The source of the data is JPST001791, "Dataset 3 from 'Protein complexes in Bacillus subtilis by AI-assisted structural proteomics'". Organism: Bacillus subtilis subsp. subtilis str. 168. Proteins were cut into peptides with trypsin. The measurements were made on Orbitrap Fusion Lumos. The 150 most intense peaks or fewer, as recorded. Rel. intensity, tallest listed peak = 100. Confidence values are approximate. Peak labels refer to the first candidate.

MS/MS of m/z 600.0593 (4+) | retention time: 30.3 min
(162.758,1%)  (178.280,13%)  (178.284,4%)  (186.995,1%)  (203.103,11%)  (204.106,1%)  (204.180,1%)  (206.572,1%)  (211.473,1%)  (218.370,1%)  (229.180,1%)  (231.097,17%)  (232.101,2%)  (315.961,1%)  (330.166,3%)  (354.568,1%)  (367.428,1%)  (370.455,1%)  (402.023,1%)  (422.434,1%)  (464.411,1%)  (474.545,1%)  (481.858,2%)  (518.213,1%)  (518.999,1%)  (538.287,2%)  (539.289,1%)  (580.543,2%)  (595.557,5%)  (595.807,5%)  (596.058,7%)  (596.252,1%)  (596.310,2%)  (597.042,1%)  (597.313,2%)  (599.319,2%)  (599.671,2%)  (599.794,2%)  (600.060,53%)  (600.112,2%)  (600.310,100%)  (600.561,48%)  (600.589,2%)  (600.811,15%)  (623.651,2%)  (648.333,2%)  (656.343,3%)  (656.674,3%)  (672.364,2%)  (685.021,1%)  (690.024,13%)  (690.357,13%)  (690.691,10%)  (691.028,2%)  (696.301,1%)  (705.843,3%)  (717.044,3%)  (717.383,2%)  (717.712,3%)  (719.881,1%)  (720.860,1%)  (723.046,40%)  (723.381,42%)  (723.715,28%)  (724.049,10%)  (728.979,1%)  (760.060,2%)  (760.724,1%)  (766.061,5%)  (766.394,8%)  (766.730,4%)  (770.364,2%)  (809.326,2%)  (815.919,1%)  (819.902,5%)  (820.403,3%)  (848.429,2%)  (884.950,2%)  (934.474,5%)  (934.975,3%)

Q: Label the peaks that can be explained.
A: 600.310 = p 4+ M+1; 600.060 = p 4+; 600.561 = p 4+ M+2; 723.381 = y_19 3+ M+1; 723.046 = y_19 3+; 723.715 = y_19 3+ M+2; 231.097 = b_2; 600.811 = p 4+ M+3; 690.024 = y_18 3+; 690.357 = y_18 3+ M+1; 203.103 = a_2; 724.049 = y_19 3+ M+3; 690.691 = y_18 3+ M+2; 766.394 = y_20 3+ M+1; 596.058 = p-NH3 4+ M+1; 595.807 = p-NH3 4+; 766.061 = y_20 3+; 819.902 = y_14 2+; 595.557 = p-H2O 4+; 934.474 = y_16 2+; 766.730 = y_20 3+ M+2; 820.403 = y_14 2+ M+1; 656.674 = y_17 3+ M+1; 330.166 = b_3; 934.975 = y_16 2+ M+1; 705.843 = y_12 2+; 656.343 = y_17 3+; 691.028 = y_18 3+ M+3; 596.310 = p-NH3 4+ M+2; 232.101 = b_2 M+1; 648.333 = y_11 2+; 770.364 = y_13 2+; 538.287 = y_4; 815.919 = b_15 2+; 539.289 = y_4 M+1; 204.106 = a_2 M+1

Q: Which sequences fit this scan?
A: TEVTVTKVEDRDTVGTQYVEK, very high, 99%

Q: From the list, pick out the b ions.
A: b2, b3 and b15.

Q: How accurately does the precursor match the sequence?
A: Compared with the calculated m/z (600.0591), the error amounts to +0.4 ppm.

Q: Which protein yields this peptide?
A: Uncharacterized protein YxkC (yxkC, P94356), residues 57 to 77.